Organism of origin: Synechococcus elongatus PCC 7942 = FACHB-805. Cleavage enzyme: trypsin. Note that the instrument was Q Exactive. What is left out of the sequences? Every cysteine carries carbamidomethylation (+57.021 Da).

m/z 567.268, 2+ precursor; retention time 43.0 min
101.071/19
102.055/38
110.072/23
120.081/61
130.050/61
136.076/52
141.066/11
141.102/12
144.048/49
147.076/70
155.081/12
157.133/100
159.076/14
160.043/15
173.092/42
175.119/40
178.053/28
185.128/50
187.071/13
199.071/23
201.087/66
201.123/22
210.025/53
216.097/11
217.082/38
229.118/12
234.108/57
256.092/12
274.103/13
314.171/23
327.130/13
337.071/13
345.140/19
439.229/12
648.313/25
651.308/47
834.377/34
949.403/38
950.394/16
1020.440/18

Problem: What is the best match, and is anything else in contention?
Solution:
1. LADGEYFYR - secure

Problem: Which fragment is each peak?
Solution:
mz,ion
102.055,Imm-E
120.081,Imm-F
136.076,Imm-Y
157.133,a2
175.119,y1
185.128,b2
648.313,y4
834.377,y6
949.403,y7
1020.440,y8